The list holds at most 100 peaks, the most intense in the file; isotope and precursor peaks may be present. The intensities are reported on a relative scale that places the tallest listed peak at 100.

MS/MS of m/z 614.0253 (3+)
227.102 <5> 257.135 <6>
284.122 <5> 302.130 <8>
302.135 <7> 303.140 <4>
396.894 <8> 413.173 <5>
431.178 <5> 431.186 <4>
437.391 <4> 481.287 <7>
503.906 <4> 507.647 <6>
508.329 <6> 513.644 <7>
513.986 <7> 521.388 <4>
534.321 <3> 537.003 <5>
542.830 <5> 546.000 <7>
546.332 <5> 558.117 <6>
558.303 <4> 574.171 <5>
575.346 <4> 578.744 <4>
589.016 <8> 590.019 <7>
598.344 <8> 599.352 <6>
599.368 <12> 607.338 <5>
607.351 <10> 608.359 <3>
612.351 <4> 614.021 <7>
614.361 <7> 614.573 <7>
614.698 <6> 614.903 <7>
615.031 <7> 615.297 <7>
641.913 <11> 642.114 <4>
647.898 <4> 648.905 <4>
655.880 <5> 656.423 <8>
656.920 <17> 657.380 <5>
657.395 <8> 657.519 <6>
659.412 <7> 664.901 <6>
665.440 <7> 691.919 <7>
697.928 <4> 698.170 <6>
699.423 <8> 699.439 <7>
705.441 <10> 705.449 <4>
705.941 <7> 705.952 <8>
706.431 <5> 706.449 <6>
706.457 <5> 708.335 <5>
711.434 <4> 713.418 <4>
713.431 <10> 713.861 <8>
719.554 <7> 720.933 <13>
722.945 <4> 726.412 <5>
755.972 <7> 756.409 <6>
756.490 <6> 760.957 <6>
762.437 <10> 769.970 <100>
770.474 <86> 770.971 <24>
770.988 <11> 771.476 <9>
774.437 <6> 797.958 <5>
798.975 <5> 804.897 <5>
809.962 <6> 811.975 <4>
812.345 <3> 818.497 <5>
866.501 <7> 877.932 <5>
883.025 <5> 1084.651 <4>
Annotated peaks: y3 +PEG (302.135) | y4 +E (431.178) | y7 +LIV (756.409) | b5 (558.303) | b10 (1084.651) | b10++ (542.830) | b11++ +L (599.368) | b13++ +IV (705.449) | b14++ +E (769.970) | b15++ +P (818.497) | b16++ +E (883.025) | y3-H2O (284.122) | y4-H2O (413.173) | b10-NH3++ (534.321) | b14-H2O++ (760.957) | prec+++ (614.021) | prec+++ 13C (614.361) | prec+++ 13C2 (614.698) | prec+++ 13C3 (615.031) | b14++ 13C (770.474) | b14++ 13C2 (770.971) | b14++ 13C3 (771.476)
Best candidate: TGRKDTVVKVLIVEPEG
ID confidence: 98%
Other contenders: none
Precursor mass error: +4.1 ppm | Share of listed intensity explained: 40% | Backbone bonds with an ion: 7 of 16 | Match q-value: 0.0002 | Neutral mass: 1839.054 Da | Residues whose order the peaks leave open: T1-D5, T6-V10, I12-V13

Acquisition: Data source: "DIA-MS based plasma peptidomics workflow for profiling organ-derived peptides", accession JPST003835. Source species: Mus musculus. A protease was not used on the sample before the peptides were measured. MS used: timsTOF HT.